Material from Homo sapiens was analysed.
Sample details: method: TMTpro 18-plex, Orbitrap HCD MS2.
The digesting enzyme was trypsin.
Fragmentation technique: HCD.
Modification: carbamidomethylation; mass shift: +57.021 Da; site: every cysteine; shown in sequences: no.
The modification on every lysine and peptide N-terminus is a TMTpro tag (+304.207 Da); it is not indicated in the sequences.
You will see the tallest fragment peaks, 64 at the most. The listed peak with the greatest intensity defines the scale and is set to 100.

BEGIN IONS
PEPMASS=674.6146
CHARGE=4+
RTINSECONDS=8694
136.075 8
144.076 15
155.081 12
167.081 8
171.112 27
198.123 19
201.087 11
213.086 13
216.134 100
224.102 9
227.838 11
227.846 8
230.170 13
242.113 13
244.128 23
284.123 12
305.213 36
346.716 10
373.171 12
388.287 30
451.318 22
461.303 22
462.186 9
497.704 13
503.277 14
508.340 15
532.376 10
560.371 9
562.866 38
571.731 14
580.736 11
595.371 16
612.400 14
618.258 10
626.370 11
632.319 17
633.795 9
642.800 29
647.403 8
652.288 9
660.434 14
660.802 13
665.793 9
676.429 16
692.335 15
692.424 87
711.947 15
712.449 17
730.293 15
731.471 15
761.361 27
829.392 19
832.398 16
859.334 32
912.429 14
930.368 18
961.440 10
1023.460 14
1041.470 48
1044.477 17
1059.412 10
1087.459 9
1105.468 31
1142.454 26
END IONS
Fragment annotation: y1 +K = 451.318, y2 +G = 508.340, y3 +S = 595.371, y4 +P = 692.424, y4++ = 346.716, y5++ +K = 562.866, y6++ +V = 612.400, y7++ +Q = 676.429, y8++ +A = 711.947, b3 +S[Phospho]EE = 730.293, b4 +E = 859.334, b5 +A = 930.368, b6 +E = 1059.412, b2-H3PO4 = 503.277, b3-H3PO4 = 632.319, b4-H3PO4 = 761.361, b5-H3PO4 = 832.398, b6-H3PO4 = 961.440, b7-H2O = 1142.454, internal PSG-H2O = 224.102, internal PSG = 242.113, internal QVK = 660.434, internal AQVK = 731.471, whole tag = 305.213, y8++ M+1 = 712.449
Candidate peptides:
1. S[Phospho]EEEAETLAQVKPSGK - confident
Elemental formula: C95[13C]21H195N22[15N]6O41P | Calculated monoisotopic mass: 2694.4299 Da | Explained intensity: 44% | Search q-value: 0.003 | Source protein: Treacle protein (TCOF1, Q13428) | Taxon: Homo sapiens | Specificity: one end was not made by the enzyme